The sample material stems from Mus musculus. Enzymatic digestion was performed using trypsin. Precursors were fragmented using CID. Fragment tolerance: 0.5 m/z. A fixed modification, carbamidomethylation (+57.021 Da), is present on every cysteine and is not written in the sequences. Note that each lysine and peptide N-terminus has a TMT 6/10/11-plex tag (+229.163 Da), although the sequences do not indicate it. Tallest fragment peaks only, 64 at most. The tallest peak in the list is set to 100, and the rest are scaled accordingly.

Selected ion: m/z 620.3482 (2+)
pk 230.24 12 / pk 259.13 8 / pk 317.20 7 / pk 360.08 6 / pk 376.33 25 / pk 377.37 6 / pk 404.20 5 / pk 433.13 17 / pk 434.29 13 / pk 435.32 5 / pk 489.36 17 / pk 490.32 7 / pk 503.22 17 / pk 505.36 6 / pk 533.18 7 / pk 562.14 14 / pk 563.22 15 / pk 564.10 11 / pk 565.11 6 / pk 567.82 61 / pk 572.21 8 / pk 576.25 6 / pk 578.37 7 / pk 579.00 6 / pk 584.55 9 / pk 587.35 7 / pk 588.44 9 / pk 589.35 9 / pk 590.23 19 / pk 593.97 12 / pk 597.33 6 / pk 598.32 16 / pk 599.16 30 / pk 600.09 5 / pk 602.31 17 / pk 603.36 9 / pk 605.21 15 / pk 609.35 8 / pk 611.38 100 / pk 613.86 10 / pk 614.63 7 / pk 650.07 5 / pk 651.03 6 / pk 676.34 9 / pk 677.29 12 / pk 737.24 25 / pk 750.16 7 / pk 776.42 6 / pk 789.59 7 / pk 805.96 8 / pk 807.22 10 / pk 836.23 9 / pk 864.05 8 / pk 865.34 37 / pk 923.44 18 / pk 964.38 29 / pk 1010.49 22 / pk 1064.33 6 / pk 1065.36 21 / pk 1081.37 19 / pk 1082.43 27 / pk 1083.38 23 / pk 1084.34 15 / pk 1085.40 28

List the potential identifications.
SSVSFQVTR
How sure: confident

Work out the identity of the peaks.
{"259.13": "y2-NH3+", "404.20": "b2+", "503.22": "b3+ or y4+", "572.21": "b4-H2O+", "590.23": "b4+", "611.38": "parent-H2O++", "737.24": "y6+", "836.23": "y7+", "865.34": "b6+", "923.44": "y8+", "964.38": "b7+", "1065.36": "b8+"}

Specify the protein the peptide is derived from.
Cell adhesion molecule 3 (Cadm3, Q99N28), residues 190 to 198.

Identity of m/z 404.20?
m/z 404.20, ion b2+, the first 2 residues (SS), charge 1+.

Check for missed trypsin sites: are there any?
Zero missed sites.